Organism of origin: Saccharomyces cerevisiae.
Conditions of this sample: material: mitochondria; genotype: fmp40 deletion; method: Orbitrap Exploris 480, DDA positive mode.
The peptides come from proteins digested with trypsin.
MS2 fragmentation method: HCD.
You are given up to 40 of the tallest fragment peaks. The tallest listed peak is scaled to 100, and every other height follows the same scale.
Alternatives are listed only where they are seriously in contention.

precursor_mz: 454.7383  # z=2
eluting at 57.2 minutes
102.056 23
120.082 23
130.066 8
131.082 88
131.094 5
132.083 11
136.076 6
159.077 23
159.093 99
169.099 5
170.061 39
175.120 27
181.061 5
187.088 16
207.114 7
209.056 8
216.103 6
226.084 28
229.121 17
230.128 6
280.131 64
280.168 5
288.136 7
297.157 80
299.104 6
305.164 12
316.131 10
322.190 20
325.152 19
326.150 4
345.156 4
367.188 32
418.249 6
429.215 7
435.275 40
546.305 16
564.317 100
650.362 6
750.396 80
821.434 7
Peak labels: y1 +R (175.120), y2 +F (322.190), y3 +I (435.275), y4 +E (564.317), y5 +W (750.396), y6 +A (821.434), b2 +SA (159.077), b3 +W (345.156), y2-NH3 (305.164), y3-NH3 (418.249), y4-H2O (546.305), y5-NH3 2+ (367.188), a2 (131.082), internal WE-CO (288.136), internal WE (316.131), internal WEI (429.215), immonium E (102.056), immonium F (120.082), immonium W (159.093)
Sequence: SAWEIFR, probability 99%
PTMs: none
Bonds covered: 6 of 6
Protein's organism: Saccharomyces cerevisiae
Measured neutral mass: 907.462 Da